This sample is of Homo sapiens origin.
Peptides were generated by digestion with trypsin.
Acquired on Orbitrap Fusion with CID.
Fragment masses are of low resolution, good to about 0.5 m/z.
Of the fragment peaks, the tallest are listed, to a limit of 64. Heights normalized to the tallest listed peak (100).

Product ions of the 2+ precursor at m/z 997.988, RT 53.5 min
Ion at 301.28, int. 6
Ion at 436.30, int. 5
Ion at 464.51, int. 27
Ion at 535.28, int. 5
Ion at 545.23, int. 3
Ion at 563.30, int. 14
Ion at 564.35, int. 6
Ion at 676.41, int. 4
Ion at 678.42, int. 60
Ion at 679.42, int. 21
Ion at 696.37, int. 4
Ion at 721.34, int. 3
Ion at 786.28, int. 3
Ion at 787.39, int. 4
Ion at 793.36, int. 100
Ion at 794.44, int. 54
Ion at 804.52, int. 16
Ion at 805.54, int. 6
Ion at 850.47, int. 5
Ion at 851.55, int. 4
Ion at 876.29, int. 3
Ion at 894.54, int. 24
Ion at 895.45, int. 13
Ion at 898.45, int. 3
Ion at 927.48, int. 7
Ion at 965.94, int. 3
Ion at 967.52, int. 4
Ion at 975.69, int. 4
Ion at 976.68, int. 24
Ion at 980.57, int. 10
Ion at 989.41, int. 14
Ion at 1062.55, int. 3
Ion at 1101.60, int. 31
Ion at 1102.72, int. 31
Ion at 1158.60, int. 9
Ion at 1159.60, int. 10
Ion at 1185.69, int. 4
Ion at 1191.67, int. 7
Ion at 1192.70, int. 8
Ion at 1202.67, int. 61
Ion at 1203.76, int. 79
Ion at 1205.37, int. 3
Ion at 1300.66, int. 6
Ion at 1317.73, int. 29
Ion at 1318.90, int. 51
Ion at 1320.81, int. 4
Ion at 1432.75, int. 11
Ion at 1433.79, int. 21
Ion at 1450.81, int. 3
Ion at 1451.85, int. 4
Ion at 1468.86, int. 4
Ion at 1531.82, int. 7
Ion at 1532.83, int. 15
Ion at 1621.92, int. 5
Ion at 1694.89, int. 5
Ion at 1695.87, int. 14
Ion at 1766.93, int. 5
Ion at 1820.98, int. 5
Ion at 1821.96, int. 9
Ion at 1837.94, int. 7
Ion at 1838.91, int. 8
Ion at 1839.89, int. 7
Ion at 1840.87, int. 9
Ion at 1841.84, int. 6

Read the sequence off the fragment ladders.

The precursor ion at m/z 997.988 carries charge 2+, so its neutral mass is 1993.961 Da.

With water plus a proton (19.018) as the starting point, the y ladder from the C-terminus reads:
y(n) 676.41: +657.39 = a gap, not read here
y(n) 804.52: +128.11 = Q
y(n) 1101.60: +297.08 = a gap that could be C(+57.02) + H
y(n) 1202.67: +101.07 = T
y(n) 1317.73: +115.06 = D
y(n) 1432.75: +115.02 = D
y(n) 1531.82: +99.07 = V
y(n) 1694.89: +163.07 = Y
Gap between the last y ion and the whole peptide (MH+): 300.08 = A with the terminal +229.16

Starting from a proton (1.007), the b series reads from the N-terminus:
b1 301.28: +300.27 = A with the terminal +229.16
b2 464.51: +163.23 = Y
b3 563.30: +98.79 = V
b4 678.42: +115.12 = D
b5 793.36: +114.94 = D
b6 894.54: +101.18 = T
b8 1062.55: +168.01 = a gap that could be A + P
b9 1191.67: +129.12 = E
b11 1450.81: +259.14 = a gap that could be C(+57.02) + V, or M + Q
b(n) 1820.98: +370.17 = a gap, not read here
End of the b ladder to MH+ - H2O: 155.98 = R

Given the precursor mass, the b ion at 1450.81 and the y ion at 676.41 break bonds that are 131.24 apart: M

Combined: [TMT6plex]-AYVDDT(168.01 Da)EQM(370.17 Da)R. These steps give only the mass of each gap.

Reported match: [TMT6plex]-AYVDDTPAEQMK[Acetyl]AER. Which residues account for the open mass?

- PA: calculated 168.090, observed 168.01
- K[Acetyl]AE: calculated 370.185, observed 370.17
Its calculated mass is 1993.962 Da, and the precursor gives 1993.961.

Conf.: 99%
Ions assigned: 793.36 -> b5, 1202.67 -> y10, 678.42 -> b4, 794.44 -> b5 isotope, 1101.60 -> y9, 1317.73 -> y11, 464.51 -> b2, 894.54 -> b6, 679.42 -> b4 isotope, 1433.79 -> b11-NH3, 804.52 -> y6, 563.30 -> b3, 895.45 -> b6 isotope, 1432.75 -> y12, 1191.67 -> b9, 1531.82 -> y13, 805.54 -> y6 isotope, 1300.66 -> y11-NH3, 301.28 -> b1, 564.35 -> b3 isotope, 436.30 -> a2, 1820.98 -> b14, 1694.89 -> y14, 535.28 -> a3, 787.39 -> y6-NH3, 676.41 -> y5, 1185.69 -> y10-NH3, 1450.81 -> b11, 1062.55 -> b8